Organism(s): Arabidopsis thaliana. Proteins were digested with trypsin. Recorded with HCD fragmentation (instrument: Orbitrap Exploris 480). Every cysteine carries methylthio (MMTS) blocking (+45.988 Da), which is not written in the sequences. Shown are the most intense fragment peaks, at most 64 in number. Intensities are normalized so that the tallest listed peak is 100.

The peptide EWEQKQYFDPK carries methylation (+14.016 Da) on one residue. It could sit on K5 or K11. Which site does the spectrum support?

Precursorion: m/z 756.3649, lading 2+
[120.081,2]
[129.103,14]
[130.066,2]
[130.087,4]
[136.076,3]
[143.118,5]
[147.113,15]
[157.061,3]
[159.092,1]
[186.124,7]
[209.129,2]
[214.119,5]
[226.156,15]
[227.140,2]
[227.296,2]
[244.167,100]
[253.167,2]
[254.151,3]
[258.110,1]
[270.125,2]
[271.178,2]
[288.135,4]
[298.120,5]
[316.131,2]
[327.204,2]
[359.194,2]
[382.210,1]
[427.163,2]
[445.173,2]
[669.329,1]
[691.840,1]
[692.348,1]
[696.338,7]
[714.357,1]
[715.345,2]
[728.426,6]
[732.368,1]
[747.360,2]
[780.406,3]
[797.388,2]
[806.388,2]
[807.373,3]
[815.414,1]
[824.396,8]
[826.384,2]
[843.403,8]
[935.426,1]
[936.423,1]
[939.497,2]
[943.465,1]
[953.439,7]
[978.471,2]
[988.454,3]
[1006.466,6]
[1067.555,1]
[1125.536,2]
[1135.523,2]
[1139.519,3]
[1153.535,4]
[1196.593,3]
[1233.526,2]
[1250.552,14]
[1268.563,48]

K5 fits y1 at 147.113, y2 at 244.167 and b9 at 1268.563; the alternative, K11, fails to. Localized to K5: EWEQK(me)QYFDPK.

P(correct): 0.90
Assigned peaks:
immonium F: 120.08
y1-H2O: 129.10
y1-NH3: 130.09
immonium Y: 136.08
y1: 147.11
immonium W: 159.09
y2-H2O: 226.16
y2-NH3: 227.14
y2: 244.17
int. EQ: 258.11
int. QK(me): 271.18
a2: 288.14
b2-H2O: 298.12
b2: 316.13
y3: 359.19
b3-H2O: 427.16
b3: 445.17
y5: 669.33
y10^2+: 691.84
y10^2+ isotope: 692.35
b5: 715.35
parent-H2O^2+: 747.36
y6: 797.39
b6-NH3: 826.38
b6: 843.40
y7: 939.50
a7: 978.47
b7-H2O: 988.45
b7: 1006.47
y8: 1067.56
a8: 1125.54
b8-H2O: 1135.52
b8: 1153.54
y9: 1196.59
b9-H2O: 1250.55
b9: 1268.56